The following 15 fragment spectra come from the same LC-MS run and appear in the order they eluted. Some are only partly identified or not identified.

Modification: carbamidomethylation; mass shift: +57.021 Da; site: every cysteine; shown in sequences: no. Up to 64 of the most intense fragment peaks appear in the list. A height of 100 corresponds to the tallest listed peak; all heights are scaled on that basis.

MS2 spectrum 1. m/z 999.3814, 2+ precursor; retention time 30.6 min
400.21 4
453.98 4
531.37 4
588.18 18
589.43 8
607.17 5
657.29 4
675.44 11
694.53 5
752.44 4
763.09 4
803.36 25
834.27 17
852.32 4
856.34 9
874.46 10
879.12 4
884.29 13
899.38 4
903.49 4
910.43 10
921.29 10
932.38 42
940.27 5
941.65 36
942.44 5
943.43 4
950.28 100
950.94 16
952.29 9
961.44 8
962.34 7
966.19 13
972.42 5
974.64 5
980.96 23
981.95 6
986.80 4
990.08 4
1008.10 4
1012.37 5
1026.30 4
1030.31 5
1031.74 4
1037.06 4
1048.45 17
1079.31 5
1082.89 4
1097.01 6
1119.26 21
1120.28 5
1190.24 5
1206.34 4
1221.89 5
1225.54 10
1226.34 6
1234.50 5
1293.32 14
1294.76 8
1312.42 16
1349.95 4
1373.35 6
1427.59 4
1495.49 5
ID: YS(ph)GDSDSSASSAQSGPMGAR (85%); else YSGDS(ph)DSSASSAQSGPMGAR (10%)
Theoretical neutral mass: 1996.7470 Da
Fragment assignments (top candidate): 531.37: y5, 588.18: y6, 607.17: b6-H3PO4, 657.29: y7-H2O, 675.44: y7, 803.36: y8, 834.27: y18 2+, 852.32: b9-H3PO4, 856.34: y9-H2O, 874.46: y9, 879.12: b8, 932.38: b9-H2O, 961.44: y10, 1026.30: b11-H3PO4, 1030.31: y11-H2O, 1048.45: y11, 1119.26: y12, 1120.28: y12 13C, 1225.54: b13-H3PO4, 1293.32: y14, 1312.42: b14-H3PO4, 1495.49: y16

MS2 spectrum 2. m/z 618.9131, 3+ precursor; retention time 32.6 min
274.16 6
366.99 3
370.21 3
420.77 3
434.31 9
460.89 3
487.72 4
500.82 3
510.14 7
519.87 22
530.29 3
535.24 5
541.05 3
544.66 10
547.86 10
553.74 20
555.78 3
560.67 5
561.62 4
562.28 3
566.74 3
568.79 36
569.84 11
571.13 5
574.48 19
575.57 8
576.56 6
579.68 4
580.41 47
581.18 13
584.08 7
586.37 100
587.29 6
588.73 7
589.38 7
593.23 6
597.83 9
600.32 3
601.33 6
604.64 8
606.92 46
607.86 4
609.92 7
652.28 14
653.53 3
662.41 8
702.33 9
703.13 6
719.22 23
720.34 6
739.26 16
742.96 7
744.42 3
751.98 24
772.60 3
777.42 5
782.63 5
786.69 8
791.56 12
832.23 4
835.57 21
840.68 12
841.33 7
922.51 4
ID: GQS(ph)PRIS(ph)ETSAM(ox)CVR (75%); else GQS(ph)PRISET(ph)SAM(ox)CVR (20%)
Fragment assignments (top candidate): 274.16: y2, 420.77: y7 2+, 434.31: y3, 519.87: y9-H3PO4 2+, 553.74: b10-H3PO4 2+, 568.79: y9 2+, 586.37: p-H3PO4 3+, 588.73: b11-H3PO4 2+, 652.28: y5, 662.41: b12-H3PO4 2+, 702.33: b12-H2O 2+ or b6-NH3, 719.22: b6, 720.34: b6 13C, 739.26: y6, 751.98: y12 2+, 791.56: b13 2+, 835.57: y13 2+, 840.68: b14 2+

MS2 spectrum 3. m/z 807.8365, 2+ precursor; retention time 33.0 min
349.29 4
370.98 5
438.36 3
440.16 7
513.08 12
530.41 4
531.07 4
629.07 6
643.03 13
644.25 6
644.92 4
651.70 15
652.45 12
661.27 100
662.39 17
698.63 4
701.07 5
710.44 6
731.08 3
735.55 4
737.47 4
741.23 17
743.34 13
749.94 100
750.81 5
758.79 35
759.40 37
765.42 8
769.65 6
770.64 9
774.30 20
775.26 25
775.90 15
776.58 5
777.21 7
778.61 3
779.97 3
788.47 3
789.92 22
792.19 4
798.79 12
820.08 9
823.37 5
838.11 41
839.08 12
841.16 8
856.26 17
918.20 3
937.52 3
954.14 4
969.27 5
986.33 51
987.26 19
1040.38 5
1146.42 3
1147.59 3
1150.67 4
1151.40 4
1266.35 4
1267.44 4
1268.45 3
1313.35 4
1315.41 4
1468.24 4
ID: LTSS(ph)CPDLPSQSDK (50%); else LTS(ph)SCPDLPSQSDK (45%)
Fragment assignments (top candidate): 370.98: b4-H3PO4, 531.07: b5-H3PO4, 629.07: b5, 651.70: y12-H3PO4 2+, 661.27: y6, 662.39: y6 13C, 743.34: b7-H3PO4, 758.79: p-H3PO4 2+, 774.30: y7, 798.79: p-H2O 2+, 823.37: b7-H2O, 841.16: b7, 856.26: b8-H3PO4, 954.14: b8, 969.27: y9-NH3, 986.33: y9, 987.26: y9 13C, 1040.38: b10-H3PO4, 1146.42: y10, 1266.35: b11, 1313.35: y11

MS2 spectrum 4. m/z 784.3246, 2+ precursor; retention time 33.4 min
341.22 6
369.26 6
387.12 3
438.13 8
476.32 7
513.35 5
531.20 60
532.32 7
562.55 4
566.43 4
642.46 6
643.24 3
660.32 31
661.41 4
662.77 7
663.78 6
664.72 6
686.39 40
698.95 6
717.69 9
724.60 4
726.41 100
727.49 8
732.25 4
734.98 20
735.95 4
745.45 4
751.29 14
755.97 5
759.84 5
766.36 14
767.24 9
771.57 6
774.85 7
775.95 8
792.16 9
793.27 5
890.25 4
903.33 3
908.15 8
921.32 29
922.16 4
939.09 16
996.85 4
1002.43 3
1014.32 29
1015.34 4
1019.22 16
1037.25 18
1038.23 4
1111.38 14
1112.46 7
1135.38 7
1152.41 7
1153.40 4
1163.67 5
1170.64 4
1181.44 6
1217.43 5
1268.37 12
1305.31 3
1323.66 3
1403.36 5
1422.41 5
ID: GGGQSS(ph)PQEEPTWK (98%)
Theoretical neutral mass: 1566.6352 Da
Fragment assignments: 387.12: b5, 531.20: y4, 532.32: y4 13C, 660.32: y5, 661.41: y5 13C, 734.98: p-H3PO4 2+, 890.25: b9-H2O, 908.15: b9, 1014.32: y8, 1015.34: y8 13C, 1019.22: b10-H2O, 1037.25: b10, 1038.23: b10 13C, 1181.44: y9, 1217.43: b12-H2O, 1268.37: y10, 1403.36: b13-H2O

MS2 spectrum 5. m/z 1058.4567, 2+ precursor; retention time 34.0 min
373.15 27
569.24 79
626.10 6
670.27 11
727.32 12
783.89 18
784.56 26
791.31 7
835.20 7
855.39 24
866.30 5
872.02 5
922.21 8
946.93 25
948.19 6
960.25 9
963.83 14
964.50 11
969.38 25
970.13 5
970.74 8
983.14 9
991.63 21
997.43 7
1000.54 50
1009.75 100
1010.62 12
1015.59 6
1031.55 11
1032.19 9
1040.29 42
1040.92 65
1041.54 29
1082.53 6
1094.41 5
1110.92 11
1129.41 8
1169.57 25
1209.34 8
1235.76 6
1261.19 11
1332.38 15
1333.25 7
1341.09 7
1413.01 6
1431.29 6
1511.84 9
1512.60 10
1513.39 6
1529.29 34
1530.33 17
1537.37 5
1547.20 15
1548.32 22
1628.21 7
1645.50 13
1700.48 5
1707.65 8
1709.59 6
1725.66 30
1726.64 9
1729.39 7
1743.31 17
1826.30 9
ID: TSSTCS(ph)NESLNAGGTPVTPR (30%); else TSS(ph)TCSNESLNAGGTPVTPR (30%); else TSST(ph)CSNESLNAGGTPVTPR (20%); else TS(ph)STCSNESLNAGGTPVTPR (10%)
Fragment assignments (top candidate): 373.15: y3, 569.24: y5, 670.27: y6, 727.32: y7, 855.39: y9, 872.02: y17-H3PO4 2+, 964.50: y18 2+, 969.38: y10, 1009.75: p-H3PO4 2+, 1082.53: y11, 1169.57: y12, 1332.38: b12, 1333.25: b12 13C, 1645.50: b17-H3PO4, 1725.66: b17-H2O, 1726.64: b17-H2O 13C

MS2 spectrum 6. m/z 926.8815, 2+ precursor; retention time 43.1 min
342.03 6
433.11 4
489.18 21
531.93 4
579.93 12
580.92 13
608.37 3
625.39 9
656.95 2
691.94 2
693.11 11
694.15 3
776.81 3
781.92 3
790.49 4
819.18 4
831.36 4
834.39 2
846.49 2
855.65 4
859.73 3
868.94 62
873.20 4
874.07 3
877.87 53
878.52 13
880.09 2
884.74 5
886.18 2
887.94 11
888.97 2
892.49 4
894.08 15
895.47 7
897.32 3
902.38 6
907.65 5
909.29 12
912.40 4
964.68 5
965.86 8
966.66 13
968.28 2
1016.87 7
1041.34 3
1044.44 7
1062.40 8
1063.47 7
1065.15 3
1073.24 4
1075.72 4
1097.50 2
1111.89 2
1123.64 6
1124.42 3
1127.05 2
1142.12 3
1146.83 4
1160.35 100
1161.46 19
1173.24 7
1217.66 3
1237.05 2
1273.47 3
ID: (ac)-TECFLPPSSS(ph)PSEHR (70%); else (ac)-TECFLPPSS(ph)SPSEHR (15%); else (ac)-TECFLPPS(ph)SSPSEHR (10%)
Fragment assignments (top candidate): 433.11: b3, 579.93: b4, 580.92: y10 2+, 625.39: y5, 693.11: b5, 877.87: p-H3PO4 2+, 1062.40: y10-H3PO4, 1160.35: y10, 1161.46: y10 13C, 1273.47: y11

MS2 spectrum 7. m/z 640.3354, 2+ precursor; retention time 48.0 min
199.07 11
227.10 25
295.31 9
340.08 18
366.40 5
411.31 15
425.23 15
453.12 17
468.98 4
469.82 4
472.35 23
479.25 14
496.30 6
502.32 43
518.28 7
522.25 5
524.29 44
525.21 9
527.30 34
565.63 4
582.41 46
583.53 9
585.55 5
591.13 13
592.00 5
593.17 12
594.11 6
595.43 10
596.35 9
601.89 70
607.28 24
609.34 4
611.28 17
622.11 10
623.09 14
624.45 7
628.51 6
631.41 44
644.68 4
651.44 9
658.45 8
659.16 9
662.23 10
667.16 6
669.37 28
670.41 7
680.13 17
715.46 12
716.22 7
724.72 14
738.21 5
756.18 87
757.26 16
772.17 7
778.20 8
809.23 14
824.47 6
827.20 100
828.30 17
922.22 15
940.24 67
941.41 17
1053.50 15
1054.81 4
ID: LLLLASS(ph)PTER (95%); else LLLLASSPT(ph)ER (5%)
Theoretical neutral mass: 1278.6585 Da
Fragment assignments (top candidate): 199.07: a2, 227.10: b2, 340.08: b3, 425.23: a4, 453.12: b4, 496.30: a5, 502.32: y4, 524.29: b5, 525.21: b5 13C, 527.30: y9 2+, 593.17: b6-H2O, 594.11: b6-H2O 13C, 611.28: b6, 631.41: p-H2O 2+, 669.37: y5, 670.41: y5 13C, 738.21: y6-H2O, 756.18: y6, 757.26: y6 13C, 778.20: b7, 809.23: y7-H2O, 827.20: y7, 828.30: y7 13C, 922.22: y8-H2O, 940.24: y8, 941.41: y8 13C, 1053.50: y9

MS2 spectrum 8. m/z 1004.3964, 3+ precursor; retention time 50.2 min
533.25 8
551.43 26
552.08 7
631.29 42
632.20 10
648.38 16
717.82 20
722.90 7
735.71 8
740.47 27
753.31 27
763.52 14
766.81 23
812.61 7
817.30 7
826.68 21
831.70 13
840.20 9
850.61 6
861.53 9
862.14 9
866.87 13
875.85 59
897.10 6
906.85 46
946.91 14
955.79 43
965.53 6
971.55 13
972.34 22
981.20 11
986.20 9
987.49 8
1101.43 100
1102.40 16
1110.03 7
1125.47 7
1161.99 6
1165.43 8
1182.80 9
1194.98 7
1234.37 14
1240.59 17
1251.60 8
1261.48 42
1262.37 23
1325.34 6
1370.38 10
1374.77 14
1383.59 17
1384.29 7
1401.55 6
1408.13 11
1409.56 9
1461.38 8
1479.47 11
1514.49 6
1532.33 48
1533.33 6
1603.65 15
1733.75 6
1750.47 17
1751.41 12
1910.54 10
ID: ATDS(ph)HSDS(ph)EEELAAFCPQLDDSTVAR (25%); else ATDS(ph)HS(ph)DSEEELAAFCPQLDDSTVAR (20%); else ATDSHS(ph)DS(ph)EEELAAFCPQLDDSTVAR (20%); else AT(ph)DSHSDS(ph)EEELAAFCPQLDDSTVAR (15%)
Fragment assignments (top candidate): 533.25: y5, 551.43: y10 2+, 631.29: y11 2+ or y6-NH3, 648.38: y6, 717.82: b13-H3PO4 2+, 740.47: y13 2+, 753.31: b14-H3PO4 2+, 763.52: y7, 766.81: b13 2+ or y14-H2O 2+, 826.68: b15-H3PO4 2+, 866.87: b15-H2O 2+, 875.85: b15 2+, 897.10: y16 2+, 906.85: b16-H3PO4 2+, 946.91: b16-H2O 2+ or y24 3+, 955.79: b16 2+, 987.49: y9-NH3, 1101.43: y10, 1102.40: y10 13C, 1161.99: y21-H3PO4 2+, 1182.80: b20 2+, 1234.37: b22-H3PO4 2+, 1261.48: y11, 1262.37: y11 13C, 1370.38: b25-H3PO4 2+, 1374.77: b24-H2O 2+ or b24-NH3 2+, 1383.59: b24 2+, 1461.38: b12, 1479.47: y13, 1514.49: b13-H2O, 1532.33: b13, 1533.33: b13 13C, 1603.65: b14, 1750.47: b15, 1751.41: b15 13C, 1910.54: b16

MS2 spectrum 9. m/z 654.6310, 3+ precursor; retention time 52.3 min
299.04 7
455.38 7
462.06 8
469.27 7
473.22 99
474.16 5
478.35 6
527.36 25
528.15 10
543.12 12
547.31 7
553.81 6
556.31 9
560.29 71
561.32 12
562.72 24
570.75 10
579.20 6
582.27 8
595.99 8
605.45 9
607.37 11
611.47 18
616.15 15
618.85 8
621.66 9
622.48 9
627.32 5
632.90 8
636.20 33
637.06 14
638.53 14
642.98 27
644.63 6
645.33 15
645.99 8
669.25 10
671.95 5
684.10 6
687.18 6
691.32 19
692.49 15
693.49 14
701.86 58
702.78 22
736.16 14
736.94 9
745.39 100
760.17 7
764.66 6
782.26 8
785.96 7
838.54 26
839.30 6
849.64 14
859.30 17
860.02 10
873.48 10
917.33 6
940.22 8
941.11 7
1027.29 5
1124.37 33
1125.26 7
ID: S(ph)QSQASLTGLAFMSPSNR (50%); else SQS(ph)QASLTGLAFMSPSNR (45%)
Fragment assignments (top candidate): 473.22: y4, 474.16: y4 13C, 478.35: b10-H3PO4 2+, 527.36: b10 2+, 553.81: b11-H2O 2+, 560.29: y5, 561.32: y5 13C, 562.72: b11 2+, 627.32: b12-H2O 2+, 636.20: b12 2+, 669.25: b6, 691.32: y6, 701.86: b13 2+, 745.39: b14 2+, 782.26: b7, 838.54: y7, 1124.37: b11, 1125.26: b11 13C

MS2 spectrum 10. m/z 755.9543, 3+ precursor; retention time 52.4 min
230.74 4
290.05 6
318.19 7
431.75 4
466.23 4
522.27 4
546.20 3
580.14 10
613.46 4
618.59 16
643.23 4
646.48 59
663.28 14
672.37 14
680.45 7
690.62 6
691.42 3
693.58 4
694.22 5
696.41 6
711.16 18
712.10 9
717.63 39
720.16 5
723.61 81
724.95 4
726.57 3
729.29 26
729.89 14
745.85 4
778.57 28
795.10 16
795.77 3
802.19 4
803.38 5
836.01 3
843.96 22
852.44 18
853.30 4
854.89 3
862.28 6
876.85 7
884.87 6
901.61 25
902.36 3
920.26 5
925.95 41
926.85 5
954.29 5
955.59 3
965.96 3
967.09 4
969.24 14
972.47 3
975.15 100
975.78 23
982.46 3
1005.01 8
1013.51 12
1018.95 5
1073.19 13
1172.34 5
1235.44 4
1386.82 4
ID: MWFDMPSENTHVS(ph)GPS(ph)QR (55%); else MWFDMPSENT(ph)HVSGPS(ph)QR (15%); else MWFDMPSENT(ph)HVS(ph)GPSQR (10%); else MWFDMPS(ph)ENTHVSGPS(ph)QR (5%)
Fragment assignments (top candidate): 290.05: a2, 318.19: b2, 580.14: b4, 711.16: b5, 712.10: b5 13C, 723.61: p-H3PO4 3+, 729.29: y13-H3PO4 2+ or b12-H2O 2+, 778.57: y13 2+, 795.10: y14-H3PO4 2+, 843.96: y14 2+, 852.44: y15-H3PO4 2+, 901.61: y15 2+, 925.95: y16-H3PO4 2+, 975.15: y16 2+, 982.46: b16 2+, 1018.95: y17-H3PO4 2+

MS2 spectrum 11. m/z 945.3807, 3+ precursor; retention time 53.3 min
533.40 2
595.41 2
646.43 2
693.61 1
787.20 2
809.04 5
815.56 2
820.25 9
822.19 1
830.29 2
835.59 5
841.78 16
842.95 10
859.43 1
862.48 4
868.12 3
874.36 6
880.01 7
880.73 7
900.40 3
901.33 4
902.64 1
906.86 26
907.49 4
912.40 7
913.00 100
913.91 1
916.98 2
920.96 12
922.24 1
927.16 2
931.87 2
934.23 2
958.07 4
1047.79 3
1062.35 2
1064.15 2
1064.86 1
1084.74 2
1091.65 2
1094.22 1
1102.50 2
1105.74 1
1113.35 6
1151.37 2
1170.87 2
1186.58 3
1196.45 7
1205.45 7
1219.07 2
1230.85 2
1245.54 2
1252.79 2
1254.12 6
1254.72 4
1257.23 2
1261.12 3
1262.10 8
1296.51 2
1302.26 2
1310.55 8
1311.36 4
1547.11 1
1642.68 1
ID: TLLS(ph)DT(ph)ETECGCDDSKTDISWLK (45%); else TLLS(ph)DTET(ph)ECGCDDSKTDISWLK (20%); else TLLS(ph)DTETECGCDDS(ph)KTDISWLK (10%); else T(ph)LLSDT(ph)ETECGCDDSKTDISWLK (10%)
Fragment assignments (top candidate): 830.29: b14-H3PO4 2+, 841.78: y21-H3PO4 3+, 862.48: y7, 907.49: y15 2+, 913.00: p-H3PO4 3+, 958.07: y16 2+, 1151.37: b19 2+, 1254.12: y20 2+

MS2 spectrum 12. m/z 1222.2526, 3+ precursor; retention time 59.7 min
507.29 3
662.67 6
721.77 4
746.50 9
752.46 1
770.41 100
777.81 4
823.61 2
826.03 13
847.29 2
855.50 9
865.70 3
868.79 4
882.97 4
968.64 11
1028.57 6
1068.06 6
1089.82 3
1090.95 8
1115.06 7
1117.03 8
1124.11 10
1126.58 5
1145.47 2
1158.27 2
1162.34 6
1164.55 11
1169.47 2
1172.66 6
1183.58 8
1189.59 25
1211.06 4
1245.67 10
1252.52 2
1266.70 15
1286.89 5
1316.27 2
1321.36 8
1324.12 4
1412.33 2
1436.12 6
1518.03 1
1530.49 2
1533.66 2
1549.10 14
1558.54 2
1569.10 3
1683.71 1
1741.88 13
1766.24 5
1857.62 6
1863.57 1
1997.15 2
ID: TITAT(ph)PEGS(ph)PEAVDLSLIGLPPPMSQRPGSASATR (40%); else T(ph)ITATPEGS(ph)PEAVDLSLIGLPPPMSQRPGSASATR (25%); else TIT(ph)ATPEGS(ph)PEAVDLSLIGLPPPMSQRPGSASATR (20%)
Fragment assignments (top candidate): 721.77: y14 2+, 746.50: y8, 770.41: y15 2+, 855.50: y17 2+, 968.64: y19 2+, 1126.58: y22 2+, 1189.59: p-H3PO4 3+, 1211.06: y24 2+, 1266.70: y25-H2O 2+, 1324.12: y26 2+, 1436.12: y28 2+, 1549.10: y30 2+

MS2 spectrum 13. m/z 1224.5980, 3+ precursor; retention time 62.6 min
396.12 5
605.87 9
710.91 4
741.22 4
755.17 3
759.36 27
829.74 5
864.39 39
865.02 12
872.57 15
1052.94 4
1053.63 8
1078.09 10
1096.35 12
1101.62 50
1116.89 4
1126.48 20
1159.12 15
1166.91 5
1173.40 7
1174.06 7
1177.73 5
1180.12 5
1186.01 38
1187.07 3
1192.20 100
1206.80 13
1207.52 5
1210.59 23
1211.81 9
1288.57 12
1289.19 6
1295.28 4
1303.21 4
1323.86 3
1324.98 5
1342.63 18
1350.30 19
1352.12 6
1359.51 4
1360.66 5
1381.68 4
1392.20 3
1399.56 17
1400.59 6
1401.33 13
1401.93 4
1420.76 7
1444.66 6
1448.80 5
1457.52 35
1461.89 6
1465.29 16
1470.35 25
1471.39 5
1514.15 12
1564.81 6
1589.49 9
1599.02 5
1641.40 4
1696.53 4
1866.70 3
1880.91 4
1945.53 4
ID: SGSCSS(ph)PQPKPNYPPLS(ph)PPLPLPQLLPSVTEAR (35%); else SGS(ph)CSSPQPKPNYPPLS(ph)PPLPLPQLLPSVTEAR (20%); else S(ph)GSCSSPQPKPNYPPLS(ph)PPLPLPQLLPSVTEAR (20%); else SGSCS(ph)SPQPKPNYPPLS(ph)PPLPLPQLLPSVTEAR (15%)
Fragment assignments (top candidate): 710.91: y13 2+, 759.36: y7, 864.39: y16 2+, 872.57: y8, 1096.35: b10, 1101.62: y20 2+, 1126.48: b20 2+ or b21-H3PO4 2+, 1174.06: y21-H2O 2+, 1192.20: p-H3PO4 3+, 1210.59: y11, 1288.57: y23 2+, 1295.28: b24-H3PO4 2+, 1323.86: y12, 1401.33: y25 2+, 1420.76: y13, 1457.52: b26 2+, 1465.29: y26 2+, 1514.15: y27 2+

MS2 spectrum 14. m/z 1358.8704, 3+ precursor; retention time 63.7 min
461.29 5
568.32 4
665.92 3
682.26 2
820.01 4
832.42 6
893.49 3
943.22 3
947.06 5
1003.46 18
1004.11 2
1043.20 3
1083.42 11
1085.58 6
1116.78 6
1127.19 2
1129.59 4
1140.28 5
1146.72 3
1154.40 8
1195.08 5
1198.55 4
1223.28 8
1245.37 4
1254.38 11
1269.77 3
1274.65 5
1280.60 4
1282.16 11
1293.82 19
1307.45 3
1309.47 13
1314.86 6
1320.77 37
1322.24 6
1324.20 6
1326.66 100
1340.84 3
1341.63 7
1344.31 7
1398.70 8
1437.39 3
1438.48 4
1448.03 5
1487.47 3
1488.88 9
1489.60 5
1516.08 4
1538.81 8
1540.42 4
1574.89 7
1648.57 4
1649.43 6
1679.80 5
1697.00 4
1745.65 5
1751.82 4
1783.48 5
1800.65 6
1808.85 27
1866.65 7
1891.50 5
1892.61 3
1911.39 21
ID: SKQDPYIDS(ph)LS(ph)GSEDEASNPFCFWAGENTNDMFR (20%); else SKQDPYIDS(ph)LSGS(ph)EDEASNPFCFWAGENTNDMFR (20%); else SKQDPYIDS(ph)LSGSEDEAS(ph)NPFCFWAGENTNDMFR (15%); else SKQDPYIDSLS(ph)GS(ph)EDEASNPFCFWAGENTNDMFR (15%)
Fragment assignments (top candidate): 568.32: y4, 682.26: y5, 832.42: b7, 943.22: b17-H3PO4 2+, 1003.46: y16 2+, 1083.42: y9, 1129.59: b10-H3PO4, 1154.40: y10, 1245.37: b22-H3PO4 2+, 1326.66: p-H3PO4 3+, 1540.42: b27-H3PO4 2+, 1808.85: y30 2+, 1911.39: b16

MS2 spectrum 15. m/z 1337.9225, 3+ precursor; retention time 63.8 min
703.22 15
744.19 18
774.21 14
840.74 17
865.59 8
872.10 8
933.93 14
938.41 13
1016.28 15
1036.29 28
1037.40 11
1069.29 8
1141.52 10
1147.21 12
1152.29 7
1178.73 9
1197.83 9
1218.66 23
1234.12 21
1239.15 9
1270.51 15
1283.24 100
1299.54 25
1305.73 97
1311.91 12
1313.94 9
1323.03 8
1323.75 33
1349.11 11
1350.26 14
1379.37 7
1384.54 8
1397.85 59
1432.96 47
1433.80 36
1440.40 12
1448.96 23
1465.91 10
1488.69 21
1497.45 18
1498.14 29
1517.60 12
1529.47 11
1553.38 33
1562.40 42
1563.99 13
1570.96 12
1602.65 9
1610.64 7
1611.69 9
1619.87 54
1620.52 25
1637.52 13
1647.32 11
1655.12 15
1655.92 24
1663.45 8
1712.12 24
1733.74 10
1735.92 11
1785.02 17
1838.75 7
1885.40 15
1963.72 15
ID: DQAQFLADEEAMPALFS(ph)ALSVSSTERTPPSS(ph)SEQPK (10%); else DQAQFLADEEAMPALFS(ph)ALSVSSTERTPPS(ph)SSEQPK (10%); else DQAQFLADEEAMPALFS(ph)ALSVSSTERTPPSSS(ph)EQPK (10%); else DQAQFLADEEAMPALFSALS(ph)VSSTERTPPSS(ph)SEQPK (5%)
Fragment assignments (top candidate): 703.22: b6, 774.21: b7, 938.41: y9-H3PO4, 1016.28: b19-H3PO4 2+, 1036.29: y9, 1037.40: y9 13C, 1069.29: y20-H3PO4 2+, 1218.66: b11, 1283.24: y24-H3PO4 2+ or y23 2+, 1305.73: p-H3PO4 3+, 1384.54: y26-H3PO4 2+, 1397.85: y25 2+, 1432.96: y26 2+, 1448.96: y27-H3PO4 2+, 1498.14: y27 2+, 1517.60: b14, 1553.38: y28-H2O 2+, 1562.40: y28 2+, 1570.96: y29-H3PO4 2+, 1610.64: y14, 1619.87: y29 2+, 1655.12: y30 2+, 1712.12: y31 2+

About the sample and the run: Species of origin: Mus musculus. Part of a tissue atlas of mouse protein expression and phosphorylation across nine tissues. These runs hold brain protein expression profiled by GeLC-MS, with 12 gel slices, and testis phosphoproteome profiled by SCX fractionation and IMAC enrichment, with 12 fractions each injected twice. Conditions of this sample: run type: fraction series; material: testis; extract: phosphopeptides, SCX-IMAC enrichment; fraction: 4. Proteins were proteolysed with trypsin. Acquisition details: instrument LTQ Orbitrap, fragmentation CID. Fragment masses are of low resolution, good to about 0.5 m/z.